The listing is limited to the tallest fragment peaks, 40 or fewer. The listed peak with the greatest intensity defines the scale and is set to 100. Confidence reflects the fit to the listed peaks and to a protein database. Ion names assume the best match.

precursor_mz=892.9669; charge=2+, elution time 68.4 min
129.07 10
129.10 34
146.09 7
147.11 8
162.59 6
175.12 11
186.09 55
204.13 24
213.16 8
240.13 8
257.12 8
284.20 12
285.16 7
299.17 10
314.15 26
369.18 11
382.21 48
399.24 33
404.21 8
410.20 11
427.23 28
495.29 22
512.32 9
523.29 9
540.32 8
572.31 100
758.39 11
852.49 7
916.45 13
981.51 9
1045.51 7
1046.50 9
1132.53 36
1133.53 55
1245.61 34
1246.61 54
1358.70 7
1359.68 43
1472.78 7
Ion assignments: {"147.11": "y1 +K", "204.13": "y2 +G", "404.21": "y4 +AE", "572.31": "y6 +PA", "758.39": "y7 +W", "916.45": "y9 +GT", "1045.51": "y10 +E", "1132.53": "y11 +S", "1245.61": "y12 +I", "1358.70": "y13 +I", "129.07": "b2 +AG", "257.12": "b3 +Q", "314.15": "b4 +G", "427.23": "b5 +L", "540.32": "b6 +I", "129.10": "y1-H2O", "410.20": "b5-NH3", "523.29": "b6-NH3", "399.24": "a5", "512.32": "a6", "186.09": "GQ internal", "240.13": "PAA internal", "284.20": "GLI internal", "299.17": "QGL internal", "369.18": "PAAE internal", "1046.50": "y10 iso1"}
Peptide call: AGQGLIISEGTWPAAEGK (99%)
PTMs: none; Formula: C79H125N21O26; Calculated monoisotopic mass: 1783.9105 Da; Precursor error: +4.9 ppm; Neutral mass: 1783.919 Da; Order not fixed by the main ion series: A1-G2, G10-T11, P13-A14, A15-E16

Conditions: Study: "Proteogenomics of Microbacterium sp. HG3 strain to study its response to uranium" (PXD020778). This one is from Microbacterium sp. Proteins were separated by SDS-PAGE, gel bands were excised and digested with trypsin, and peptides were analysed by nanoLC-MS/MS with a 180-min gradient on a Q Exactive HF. Experimental condition: strain: HG3. The proteins had been digested by trypsin. Instrument for these spectra: Q Exactive HF.